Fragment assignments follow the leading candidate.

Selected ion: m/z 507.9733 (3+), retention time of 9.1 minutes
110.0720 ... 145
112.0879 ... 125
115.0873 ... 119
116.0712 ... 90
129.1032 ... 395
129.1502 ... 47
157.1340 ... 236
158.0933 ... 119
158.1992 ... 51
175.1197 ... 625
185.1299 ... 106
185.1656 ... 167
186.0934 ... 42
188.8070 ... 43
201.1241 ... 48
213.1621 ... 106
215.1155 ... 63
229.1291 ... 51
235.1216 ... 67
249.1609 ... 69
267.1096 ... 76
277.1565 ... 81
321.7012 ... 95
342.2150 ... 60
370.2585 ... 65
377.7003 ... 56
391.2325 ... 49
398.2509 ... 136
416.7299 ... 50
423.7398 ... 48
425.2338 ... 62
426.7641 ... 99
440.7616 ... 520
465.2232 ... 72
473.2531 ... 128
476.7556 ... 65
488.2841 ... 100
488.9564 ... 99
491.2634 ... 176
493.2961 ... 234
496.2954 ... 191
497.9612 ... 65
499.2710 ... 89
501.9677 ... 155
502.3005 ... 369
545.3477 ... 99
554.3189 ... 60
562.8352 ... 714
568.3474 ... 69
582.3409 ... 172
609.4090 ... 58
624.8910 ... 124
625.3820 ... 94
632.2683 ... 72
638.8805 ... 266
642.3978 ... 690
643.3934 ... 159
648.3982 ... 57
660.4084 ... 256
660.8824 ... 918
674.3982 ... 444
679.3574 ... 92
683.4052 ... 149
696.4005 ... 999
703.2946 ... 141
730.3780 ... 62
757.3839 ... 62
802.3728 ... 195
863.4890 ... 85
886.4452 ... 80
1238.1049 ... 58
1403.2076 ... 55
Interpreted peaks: {"175.12": "y1+", "545.35": "y5+", "642.40": "y6+", "321.70": "y6++", "562.84": "y11++", "185.13": "b2+", "398.25": "b4+", "440.76": "b9++", "582.34": "b12++", "638.88": "b13++", "674.40": "b14++", "158.09": "y1-NH3+", "229.13": "y2-NH3+", "342.22": "y3-NH3+", "391.23": "y7-NH3++", "426.76": "y8-NH3++", "554.32": "y11-NH3++", "660.88": "y13-NH3++", "696.40": "y14-NH3++", "863.49": "b9-NH3+", "157.13": "a2+", "370.26": "a4+", "501.97": "p-H2O+++", "502.30": "p-NH3+++", "185.17": "int. VL-CO", "213.16": "int. VL", "112.09": "imm. R-NH3"}
Leading candidate: LAGRPTGARPSVLAR
Chance of being right: 0.99
Competing matches: n/a
PTMs: none | Elemental formula: C65H116N24O18 | Calculated monoisotopic mass: 1520.8899 Da | Intensity explained: 62% | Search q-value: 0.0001 | Protein: ATP-dependent helicase/nuclease subunit A (addA, A0A8S0XXK1) | Taxon: Acididesulfobacillus acetoxydans | Precursor neutral mass: 1520.898 Da | Residues the ladder does not order: L1-A2, G3-R4, P5-R9, S11-V12

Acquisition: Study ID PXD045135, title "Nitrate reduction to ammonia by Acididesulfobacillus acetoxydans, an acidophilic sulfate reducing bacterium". The biological source of the sample is Acididesulfobacillus acetoxydans. Experimental condition: strain: DSM 29876; material: cells; medium: anoxic basal medium with glycerol and yeast extract; time: mid-exponential phase; treatment: sulfate as electron acceptor (20 mM sulfate). Proteins were digested with trypsin. MS2 spectra: HCD, acquired on Orbitrap Exploris 480.